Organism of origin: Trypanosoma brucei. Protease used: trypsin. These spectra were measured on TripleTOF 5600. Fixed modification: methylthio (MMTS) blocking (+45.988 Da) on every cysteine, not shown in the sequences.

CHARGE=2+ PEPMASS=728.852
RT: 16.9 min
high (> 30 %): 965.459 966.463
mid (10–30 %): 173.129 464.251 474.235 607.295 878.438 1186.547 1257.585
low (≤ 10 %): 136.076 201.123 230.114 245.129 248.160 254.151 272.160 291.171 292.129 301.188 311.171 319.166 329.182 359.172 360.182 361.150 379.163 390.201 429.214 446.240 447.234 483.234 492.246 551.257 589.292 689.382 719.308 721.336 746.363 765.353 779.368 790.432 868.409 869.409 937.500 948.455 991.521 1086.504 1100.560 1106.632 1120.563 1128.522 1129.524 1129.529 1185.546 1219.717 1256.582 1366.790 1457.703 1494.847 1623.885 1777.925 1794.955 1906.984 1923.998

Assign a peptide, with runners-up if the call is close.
{"SLAGYPFNPCLTK": "99%"}

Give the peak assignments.
y2 248.160; y5 607.295; y6 721.336; y7 868.409; y8 965.459; y8^2 483.234; y9 1128.522; y10 1185.546; y11 1256.582; b2 201.123; b3 272.160; b4 329.182; b5 492.246; b3-H2O 254.151; b4-H2O 311.171; b5-H2O 474.235; a2 173.129; a4 301.188; a5 464.251; internal-AGY 292.129; internal-PFN 359.172; imm. Y 136.076; y9 13C 1129.529